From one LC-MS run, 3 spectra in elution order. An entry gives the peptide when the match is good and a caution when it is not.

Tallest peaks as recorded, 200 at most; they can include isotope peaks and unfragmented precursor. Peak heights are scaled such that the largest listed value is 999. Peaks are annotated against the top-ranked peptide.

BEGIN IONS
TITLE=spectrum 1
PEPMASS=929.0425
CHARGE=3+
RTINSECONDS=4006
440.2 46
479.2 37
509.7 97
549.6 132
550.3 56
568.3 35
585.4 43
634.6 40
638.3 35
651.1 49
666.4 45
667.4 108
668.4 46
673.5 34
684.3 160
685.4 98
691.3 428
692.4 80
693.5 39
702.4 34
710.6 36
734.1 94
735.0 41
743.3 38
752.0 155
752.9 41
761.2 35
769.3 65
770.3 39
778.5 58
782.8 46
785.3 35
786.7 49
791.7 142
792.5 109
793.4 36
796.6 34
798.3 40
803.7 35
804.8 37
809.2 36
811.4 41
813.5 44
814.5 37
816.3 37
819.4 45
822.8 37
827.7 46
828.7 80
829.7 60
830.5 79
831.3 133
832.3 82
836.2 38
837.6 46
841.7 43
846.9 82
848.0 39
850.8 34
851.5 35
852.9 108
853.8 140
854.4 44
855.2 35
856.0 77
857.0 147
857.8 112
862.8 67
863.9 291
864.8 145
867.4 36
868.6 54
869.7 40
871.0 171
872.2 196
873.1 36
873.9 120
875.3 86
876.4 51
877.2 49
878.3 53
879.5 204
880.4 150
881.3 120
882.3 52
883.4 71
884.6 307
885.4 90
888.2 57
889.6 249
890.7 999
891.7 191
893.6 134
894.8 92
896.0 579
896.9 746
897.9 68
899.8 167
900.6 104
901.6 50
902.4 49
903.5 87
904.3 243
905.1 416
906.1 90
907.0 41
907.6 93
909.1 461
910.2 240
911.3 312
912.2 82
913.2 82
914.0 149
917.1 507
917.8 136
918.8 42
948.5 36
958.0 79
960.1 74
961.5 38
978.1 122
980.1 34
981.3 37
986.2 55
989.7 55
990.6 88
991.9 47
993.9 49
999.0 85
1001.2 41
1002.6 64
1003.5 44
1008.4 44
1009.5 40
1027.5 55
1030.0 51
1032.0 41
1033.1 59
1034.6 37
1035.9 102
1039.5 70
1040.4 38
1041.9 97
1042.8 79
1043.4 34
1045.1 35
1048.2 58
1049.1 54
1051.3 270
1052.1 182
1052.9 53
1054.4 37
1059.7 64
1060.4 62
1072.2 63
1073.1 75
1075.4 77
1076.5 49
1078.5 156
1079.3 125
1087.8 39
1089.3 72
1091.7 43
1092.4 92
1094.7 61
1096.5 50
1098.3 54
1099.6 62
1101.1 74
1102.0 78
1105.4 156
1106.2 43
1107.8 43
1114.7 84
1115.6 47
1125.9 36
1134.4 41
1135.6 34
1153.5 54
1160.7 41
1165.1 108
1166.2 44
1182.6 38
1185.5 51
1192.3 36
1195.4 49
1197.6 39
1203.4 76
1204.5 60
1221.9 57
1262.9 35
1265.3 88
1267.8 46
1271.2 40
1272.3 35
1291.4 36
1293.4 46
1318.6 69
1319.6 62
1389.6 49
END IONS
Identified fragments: 479.2 is y5, 691.3 is y7, 913.2 is y17(2+), 978.1 is y18(2+), 1051.3 is y19(2+), 1165.1 is y21(2+), 585.4 is b5, 684.3 is b6, 831.3 is b7, 1075.4 is b9, 1318.6 is b12, 884.6 is b15(2+), 903.5 is y9-H2O, 667.4 is b6-NH3, 752.0 is b14-H3PO4(2+), 999.0 is b18-H3PO4(2+), 791.7 is y14(2+) or b14-H2O(2+), 896.9 is precursor-H3PO4(3+), 668.4 is b6-NH3 isotope, 692.4 is y7 isotope, 832.3 is b7 isotope, 1076.5 is b9 isotope, 1319.6 is b12 isotope
Assignment: QSQIQVFEDGADT[Phospho]TS[Phospho]PETPDSSASK [tentative] or QSQIQVFEDGADTTS[Phospho]PET[Phospho]PDSSASK [speculative] or QSQIQVFEDGADTT[Phospho]S[Phospho]PETPDSSASK [speculative] or QSQIQVFEDGADT[Phospho]T[Phospho]SPETPDSSASK [speculative]
Same sequence; the site is what is uncertain.

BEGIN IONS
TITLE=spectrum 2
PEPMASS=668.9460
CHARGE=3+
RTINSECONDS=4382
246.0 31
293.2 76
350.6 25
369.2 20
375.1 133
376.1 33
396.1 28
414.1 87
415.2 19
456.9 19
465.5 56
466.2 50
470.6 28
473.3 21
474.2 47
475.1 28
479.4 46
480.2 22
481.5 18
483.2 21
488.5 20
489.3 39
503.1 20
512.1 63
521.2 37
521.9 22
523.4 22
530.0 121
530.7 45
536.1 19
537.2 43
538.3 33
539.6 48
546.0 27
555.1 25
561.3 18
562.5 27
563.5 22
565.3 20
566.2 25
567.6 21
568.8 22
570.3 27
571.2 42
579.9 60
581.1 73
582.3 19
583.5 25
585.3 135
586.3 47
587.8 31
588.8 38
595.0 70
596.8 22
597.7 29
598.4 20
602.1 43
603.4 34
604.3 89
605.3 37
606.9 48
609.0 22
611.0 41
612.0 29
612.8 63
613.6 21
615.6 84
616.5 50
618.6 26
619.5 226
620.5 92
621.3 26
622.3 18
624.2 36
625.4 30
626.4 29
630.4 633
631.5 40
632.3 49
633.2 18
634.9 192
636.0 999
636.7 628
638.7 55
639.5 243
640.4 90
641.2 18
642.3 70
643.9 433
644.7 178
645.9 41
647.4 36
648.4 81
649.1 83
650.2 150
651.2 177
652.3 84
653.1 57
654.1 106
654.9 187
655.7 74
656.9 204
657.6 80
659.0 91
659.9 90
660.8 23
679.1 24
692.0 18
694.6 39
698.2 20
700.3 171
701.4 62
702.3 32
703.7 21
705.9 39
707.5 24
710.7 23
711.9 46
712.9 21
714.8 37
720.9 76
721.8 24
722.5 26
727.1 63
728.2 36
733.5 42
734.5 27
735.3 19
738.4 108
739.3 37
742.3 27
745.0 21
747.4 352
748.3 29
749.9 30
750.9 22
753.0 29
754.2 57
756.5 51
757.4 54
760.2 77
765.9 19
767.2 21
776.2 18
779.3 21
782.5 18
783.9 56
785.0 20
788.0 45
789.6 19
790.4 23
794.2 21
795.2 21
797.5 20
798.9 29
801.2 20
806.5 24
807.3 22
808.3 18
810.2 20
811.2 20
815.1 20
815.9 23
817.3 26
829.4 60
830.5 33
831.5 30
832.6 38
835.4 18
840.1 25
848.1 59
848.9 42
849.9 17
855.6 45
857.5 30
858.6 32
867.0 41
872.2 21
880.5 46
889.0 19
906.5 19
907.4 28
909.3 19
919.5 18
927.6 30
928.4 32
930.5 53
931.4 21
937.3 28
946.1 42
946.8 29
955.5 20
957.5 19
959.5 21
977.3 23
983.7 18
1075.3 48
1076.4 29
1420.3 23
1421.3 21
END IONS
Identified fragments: 375.1 is y3, 585.3 is y5, 700.3 is y6, 829.4 is y7, 930.5 is y8, 615.6 is y11(2+), 747.4 is y13(2+), 512.1 is b5, 679.1 is b6, 1075.3 is b10, 654.9 is y12-H2O(2+), 738.4 is y13-H2O(2+), 414.1 is b5-H3PO4, 604.3 is b12-H3PO4(2+), 651.2 is a6, 636.0 is precursor-H3PO4(3+), 376.1 is y3 isotope, 415.2 is b5-H3PO4 isotope, 586.3 is y5 isotope, 701.4 is y6 isotope, 830.5 is y7 isotope, 931.4 is y8 isotope, 1076.4 is b10 isotope
Assignment: S[Phospho]SGSLS[Phospho]PGLETEDPLEAR [tentative] or SS[Phospho]GSLS[Phospho]PGLETEDPLEAR [speculative] or SSGS[Phospho]LS[Phospho]PGLETEDPLEAR [speculative]
Same sequence; the site is what is uncertain.

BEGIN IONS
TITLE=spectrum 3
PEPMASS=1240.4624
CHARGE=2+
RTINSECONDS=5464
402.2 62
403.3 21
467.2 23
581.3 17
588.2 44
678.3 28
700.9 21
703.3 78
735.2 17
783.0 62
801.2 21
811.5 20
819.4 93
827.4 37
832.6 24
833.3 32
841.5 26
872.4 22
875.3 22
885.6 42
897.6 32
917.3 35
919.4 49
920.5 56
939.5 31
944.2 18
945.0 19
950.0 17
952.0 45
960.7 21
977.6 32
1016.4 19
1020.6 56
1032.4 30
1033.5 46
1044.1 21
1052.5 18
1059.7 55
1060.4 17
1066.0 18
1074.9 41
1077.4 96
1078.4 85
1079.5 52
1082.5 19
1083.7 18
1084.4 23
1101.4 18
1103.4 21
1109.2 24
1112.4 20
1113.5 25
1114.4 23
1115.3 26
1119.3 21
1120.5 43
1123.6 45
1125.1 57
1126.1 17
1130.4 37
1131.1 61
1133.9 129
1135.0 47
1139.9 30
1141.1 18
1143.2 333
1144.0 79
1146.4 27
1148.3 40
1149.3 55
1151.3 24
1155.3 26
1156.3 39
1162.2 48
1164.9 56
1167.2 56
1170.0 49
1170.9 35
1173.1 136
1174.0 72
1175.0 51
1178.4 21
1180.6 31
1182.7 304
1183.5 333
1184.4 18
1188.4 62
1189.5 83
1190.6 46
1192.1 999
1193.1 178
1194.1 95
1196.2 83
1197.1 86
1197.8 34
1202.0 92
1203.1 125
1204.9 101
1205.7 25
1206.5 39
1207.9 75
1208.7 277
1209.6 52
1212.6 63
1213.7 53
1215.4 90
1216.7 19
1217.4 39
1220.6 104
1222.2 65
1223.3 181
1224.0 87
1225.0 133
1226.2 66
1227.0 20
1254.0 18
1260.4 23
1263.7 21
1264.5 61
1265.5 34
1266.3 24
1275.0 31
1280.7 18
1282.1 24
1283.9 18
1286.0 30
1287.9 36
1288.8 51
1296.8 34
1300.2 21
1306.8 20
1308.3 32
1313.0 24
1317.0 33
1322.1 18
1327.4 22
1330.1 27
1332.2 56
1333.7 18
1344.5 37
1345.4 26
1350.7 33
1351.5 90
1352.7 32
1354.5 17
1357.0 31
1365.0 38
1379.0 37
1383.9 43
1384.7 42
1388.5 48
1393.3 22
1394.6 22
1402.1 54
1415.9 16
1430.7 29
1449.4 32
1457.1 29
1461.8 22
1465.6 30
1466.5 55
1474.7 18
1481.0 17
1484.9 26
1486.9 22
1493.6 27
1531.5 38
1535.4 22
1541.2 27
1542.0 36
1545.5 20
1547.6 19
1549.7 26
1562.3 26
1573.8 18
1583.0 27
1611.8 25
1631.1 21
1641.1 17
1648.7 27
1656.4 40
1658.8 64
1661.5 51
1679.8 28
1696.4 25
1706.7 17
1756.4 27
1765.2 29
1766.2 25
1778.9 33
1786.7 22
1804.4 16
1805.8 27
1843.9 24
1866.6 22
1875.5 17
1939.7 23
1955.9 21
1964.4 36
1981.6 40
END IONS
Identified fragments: 402.2 is y4, 588.2 is y6, 703.3 is y7, 919.4 is y9, 1020.6 is y10, 1077.4 is y11, 678.3 is b5, 1217.4 is b10, 1648.7 is b14, 917.3 is b8-H2O, 1032.4 is b9-H2O, 1119.3 is b10-H3PO4, 1679.8 is b15-H3PO4, 1189.5 is a10, 403.3 is y4 isotope
Assignment: S[Phospho]FFTDGSLDS[Phospho]WGTSEDADAPSK [speculative] or SFFT[Phospho]DGSLDS[Phospho]WGTSEDADAPSK [speculative] or SFFTDGS[Phospho]LDS[Phospho]WGTSEDADAPSK [speculative] or S[Phospho]FFTDGS[Phospho]LDSWGTSEDADAPSK [speculative]
Same sequence; the site is what is uncertain.

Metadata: The biological material was derived from Mus musculus. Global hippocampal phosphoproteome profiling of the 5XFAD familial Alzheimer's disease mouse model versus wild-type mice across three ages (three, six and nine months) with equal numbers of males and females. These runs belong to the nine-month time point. Sample conditions: material: hippocampus; time: 9 months of age; extract: TiO2-enriched phosphopeptides. The digesting enzyme was trypsin. Acquired on LTQ Orbitrap Elite with CID. Fragment masses are of low resolution, good to about 0.5 m/z.